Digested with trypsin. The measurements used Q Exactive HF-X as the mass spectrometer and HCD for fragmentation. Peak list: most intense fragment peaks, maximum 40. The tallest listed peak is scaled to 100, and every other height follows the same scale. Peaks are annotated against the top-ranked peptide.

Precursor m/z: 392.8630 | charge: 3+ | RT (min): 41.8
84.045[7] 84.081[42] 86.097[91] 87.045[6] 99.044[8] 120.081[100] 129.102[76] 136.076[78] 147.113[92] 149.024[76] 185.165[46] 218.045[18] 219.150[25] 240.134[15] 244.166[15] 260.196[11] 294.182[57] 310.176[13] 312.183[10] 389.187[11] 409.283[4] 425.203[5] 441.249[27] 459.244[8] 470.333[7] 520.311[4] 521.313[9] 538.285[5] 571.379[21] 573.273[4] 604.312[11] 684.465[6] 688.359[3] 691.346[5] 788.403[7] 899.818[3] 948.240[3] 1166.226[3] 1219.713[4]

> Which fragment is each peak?
147.113 y1, 294.182 y2, 441.249 y3, 604.312 y4, 691.346 y5, 788.403 y6, 389.187 b3, 573.273 b5, 129.102 y1-H2O, 84.045 Imm-E-H2O, 84.081 Imm-K-NH3, 120.081 Imm-F, 136.076 Imm-Y

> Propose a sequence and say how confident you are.
MKEPSYFFK
Match confidence: 99%
Other possibilities: none

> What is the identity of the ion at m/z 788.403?
For m/z 788.403, the assignment is y6: the last 6 residues (PSYFFK), charge 1+.

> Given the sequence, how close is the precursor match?
The calculated value is m/z 392.8634, and the resulting error is -1.1 ppm.